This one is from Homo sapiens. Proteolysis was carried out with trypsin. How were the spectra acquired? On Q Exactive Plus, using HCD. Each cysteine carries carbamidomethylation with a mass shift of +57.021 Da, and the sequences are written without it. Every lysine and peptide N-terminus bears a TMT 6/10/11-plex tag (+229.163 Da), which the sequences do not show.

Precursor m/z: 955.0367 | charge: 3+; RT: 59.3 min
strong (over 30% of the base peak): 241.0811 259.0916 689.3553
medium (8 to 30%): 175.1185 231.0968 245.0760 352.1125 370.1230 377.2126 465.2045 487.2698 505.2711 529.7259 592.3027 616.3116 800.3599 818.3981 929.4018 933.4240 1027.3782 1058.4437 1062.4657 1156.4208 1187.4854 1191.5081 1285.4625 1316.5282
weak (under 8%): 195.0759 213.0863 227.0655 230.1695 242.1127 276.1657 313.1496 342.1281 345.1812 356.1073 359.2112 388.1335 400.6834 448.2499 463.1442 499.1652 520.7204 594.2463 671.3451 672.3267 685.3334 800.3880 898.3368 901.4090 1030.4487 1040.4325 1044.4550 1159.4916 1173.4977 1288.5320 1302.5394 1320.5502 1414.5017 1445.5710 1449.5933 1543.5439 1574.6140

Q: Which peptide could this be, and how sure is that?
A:
  EQES[Phospho]DEEEEEEEEDEPSGATTR [near certain]

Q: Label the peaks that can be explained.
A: 175.12 [y1], 227.07 [int. DE-H2O], 230.17 [tag ion], 231.10 [int. EE-CO], 241.08 [int. EE-H2O], 242.11 [int. PSG], 245.08 [int. DE], 259.09 [int. EE], 276.17 [y2], 313.15 [int. PSGA], 342.13 [int. DEP], 345.18 [y7++], 359.21 [b1], 370.12 [int. EEE-H2O], 377.21 [y3], 388.13 [int. EEE], 448.25 [y4], 487.27 [b2], 505.27 [y5], 592.30 [y6], 616.31 [b3], 671.35 [y7-H2O], 672.33 [y7-NH3], 685.33 [b4-H3PO4], 689.36 [y7], 800.36 [b5-H3PO4], 800.39 [y8-H2O], 818.40 [y8], 898.34 [b5], 929.40 [b6-H3PO4], 933.42 [y9], 1027.38 [b6], 1044.46 [y10-H2O], 1058.44 [b7-H3PO4], 1062.47 [y10], 1156.42 [b7], 1173.50 [y11-H2O], 1187.49 [b8-H3PO4], 1191.51 [y11], 1285.46 [b8], 1302.54 [y12-H2O], 1316.53 [b9-H3PO4], 1320.55 [y12], 1414.50 [b9], 1445.57 [b10-H3PO4], 1449.59 [y13], 1543.54 [b10], 1574.61 [b11-H3PO4]

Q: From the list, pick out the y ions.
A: y1, y2, y3, y4, y5, y6, y7, y8, y9, y10, y11, y12 and y13.

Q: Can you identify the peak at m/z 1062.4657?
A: The ion at m/z 1062.4657 is y10, corresponding to the last 10 residues (EDEPSGATTR), charge 1+.

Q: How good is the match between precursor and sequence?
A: The m/z calculates to 955.0382, so the error is -1.5 ppm.

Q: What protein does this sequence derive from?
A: Biorientation of chromosomes in cell division protein 1-like 1 (BOD1L1, Q8NFC6), residues 2983 to 3004.